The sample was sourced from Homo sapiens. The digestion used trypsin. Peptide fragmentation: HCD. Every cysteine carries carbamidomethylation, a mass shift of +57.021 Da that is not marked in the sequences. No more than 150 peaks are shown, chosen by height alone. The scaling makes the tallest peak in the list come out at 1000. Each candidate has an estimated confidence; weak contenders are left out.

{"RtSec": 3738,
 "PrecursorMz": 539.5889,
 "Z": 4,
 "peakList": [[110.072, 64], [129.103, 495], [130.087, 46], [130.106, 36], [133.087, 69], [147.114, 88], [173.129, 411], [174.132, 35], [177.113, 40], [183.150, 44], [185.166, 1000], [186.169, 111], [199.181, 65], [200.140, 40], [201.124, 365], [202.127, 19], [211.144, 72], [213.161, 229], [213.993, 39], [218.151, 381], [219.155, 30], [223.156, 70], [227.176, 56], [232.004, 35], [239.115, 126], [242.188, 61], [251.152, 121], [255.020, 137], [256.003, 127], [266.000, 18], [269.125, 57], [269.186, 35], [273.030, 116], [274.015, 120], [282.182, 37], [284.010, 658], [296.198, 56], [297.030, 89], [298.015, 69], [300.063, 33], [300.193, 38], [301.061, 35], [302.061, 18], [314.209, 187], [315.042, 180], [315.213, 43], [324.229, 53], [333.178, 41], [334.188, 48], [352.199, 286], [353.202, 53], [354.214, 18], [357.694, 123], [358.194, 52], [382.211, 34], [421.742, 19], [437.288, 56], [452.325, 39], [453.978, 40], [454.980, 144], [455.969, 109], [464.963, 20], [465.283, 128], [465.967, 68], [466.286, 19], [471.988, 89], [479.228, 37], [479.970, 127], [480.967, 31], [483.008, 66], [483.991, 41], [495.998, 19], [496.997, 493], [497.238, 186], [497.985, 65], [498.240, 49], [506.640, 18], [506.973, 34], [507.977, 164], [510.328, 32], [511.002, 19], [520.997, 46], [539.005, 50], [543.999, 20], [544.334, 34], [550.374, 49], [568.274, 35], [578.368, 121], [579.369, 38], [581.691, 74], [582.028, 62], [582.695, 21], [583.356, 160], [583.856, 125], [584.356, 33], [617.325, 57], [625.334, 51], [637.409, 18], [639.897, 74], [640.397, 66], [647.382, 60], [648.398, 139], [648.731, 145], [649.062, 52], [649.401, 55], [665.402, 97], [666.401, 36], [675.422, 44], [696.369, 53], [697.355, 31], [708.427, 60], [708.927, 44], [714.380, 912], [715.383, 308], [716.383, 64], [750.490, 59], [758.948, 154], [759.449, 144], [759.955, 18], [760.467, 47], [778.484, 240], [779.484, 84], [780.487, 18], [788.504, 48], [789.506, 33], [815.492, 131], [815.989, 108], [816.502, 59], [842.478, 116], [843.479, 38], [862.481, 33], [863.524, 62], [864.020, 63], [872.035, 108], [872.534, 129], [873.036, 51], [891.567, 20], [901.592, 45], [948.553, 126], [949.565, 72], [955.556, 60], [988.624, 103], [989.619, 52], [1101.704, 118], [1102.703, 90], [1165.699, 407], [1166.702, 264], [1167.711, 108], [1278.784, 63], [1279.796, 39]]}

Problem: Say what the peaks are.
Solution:
m/z 185.17: a2
m/z 714.38: y7
m/z 129.10: y1-H2O
m/z 1165.70: y11
m/z 218.15: y2
m/z 201.12: y2-NH3
m/z 715.38: y7 M+1
m/z 352.20: internal-LTH
m/z 1166.70: y11 M+1
m/z 213.16: b2
m/z 314.21: internal-ISL
m/z 497.24: internal-PGNLD
m/z 583.36: y11++
m/z 758.95: y14++
m/z 648.73: y18+++ M+1
m/z 759.45: y14++ M+1
m/z 648.40: y18+++
m/z 815.49: y15++
m/z 872.53: y16++ M+1
m/z 465.28: internal-LLTH
m/z 239.12: internal-TH
m/z 583.86: y11++ M+1
m/z 357.69: y7++
m/z 251.15: internal-HL
m/z 842.48: y8
m/z 186.17: a2 M+1
m/z 872.04: y16++
m/z 815.99: y15++ M+1
m/z 1167.71: y11 M+2
m/z 147.11: y1
m/z 639.90: y12++
m/z 581.69: y16+++
m/z 211.14: internal-LP
m/z 223.16: internal-HL-CO
m/z 640.40: y12++ M+1
m/z 199.18: internal-LL-CO
m/z 110.07: H immonium
m/z 716.38: y7 M+2
m/z 1278.78: y12
m/z 864.02: y16-NH3++ M+1
m/z 863.52: y16-NH3++
m/z 582.03: y16+++ M+1
m/z 242.19: internal-LK
m/z 955.56: y9
m/z 708.43: y13++
m/z 269.13: internal-PGN
m/z 617.33: y6
m/z 296.20: internal-ISL-H2O
m/z 227.18: internal-LL
m/z 649.40: y18+++ M+3
m/z 324.23: internal-LPL
m/z 353.20: internal-LTH M+1
m/z 696.37: y7-H2O
m/z 358.19: y7++ M+1
m/z 649.06: y18+++ M+2
m/z 873.04: y16++ M+2
m/z 498.24: internal-PGNLD M+1
m/z 334.19: internal-LTH-H2O
m/z 130.09: y1-NH3
m/z 183.15: internal-LP-CO
m/z 708.93: y13++ M+1
m/z 315.21: internal-ISL M+1
m/z 333.18: y3
m/z 200.14: y2-H2O
m/z 1279.80: y12 M+1
m/z 452.33: internal-PLLK
m/z 843.48: y8 M+1
m/z 300.19: b3
m/z 282.18: b3-H2O
m/z 130.11: y1-H2O M+1
m/z 568.27: internal-PGNLDA
m/z 382.21: internal-PGNL
m/z 544.33: y15+++ M+1
m/z 584.36: y11++ M+2
m/z 697.36: y7-NH3
m/z 219.16: y2 M+1
m/z 544.00: y15+++
m/z 202.13: y2-NH3 M+1
m/z 466.29: internal-LLTH M+1
m/z 421.74: y8++
m/z 759.96: y14++ M+2

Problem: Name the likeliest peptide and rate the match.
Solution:
#1 VISLLLTHLPLLKPGNLDAK - 0.99